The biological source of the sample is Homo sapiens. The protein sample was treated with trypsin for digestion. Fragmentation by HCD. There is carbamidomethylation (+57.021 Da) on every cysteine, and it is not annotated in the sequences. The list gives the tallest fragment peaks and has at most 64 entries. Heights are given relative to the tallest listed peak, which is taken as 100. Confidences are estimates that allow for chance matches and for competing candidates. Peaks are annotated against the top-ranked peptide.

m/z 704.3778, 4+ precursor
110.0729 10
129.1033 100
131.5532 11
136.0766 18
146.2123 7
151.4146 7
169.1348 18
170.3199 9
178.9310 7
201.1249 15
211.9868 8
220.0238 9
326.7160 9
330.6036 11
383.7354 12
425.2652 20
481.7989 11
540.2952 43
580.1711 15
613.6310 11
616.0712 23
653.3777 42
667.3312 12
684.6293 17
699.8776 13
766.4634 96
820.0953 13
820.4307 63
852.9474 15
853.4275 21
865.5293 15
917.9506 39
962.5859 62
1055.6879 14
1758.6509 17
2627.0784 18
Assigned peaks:
y3 +HLR 425.2652
y4 +D 540.2952
y5 +L 653.3777
y6 +L 766.4634
y6(2+) 383.7354
y7 +V 865.5293
y8 +P 962.5859
y8(2+) 481.7989
y22(3+) 820.0953
b17-H2O(2+) 917.9506
a2 201.1249
parent-H2O(4+) 699.8776
Imm-H 110.0729
Potential peptides:
1) EVKPPALSMSNLHEATM(ox)PVLLDHLR, 50%
2) EVKPPALSM(ox)SNLHEATMPVLLDHLR, 35%
Protein's organism: Homo sapiens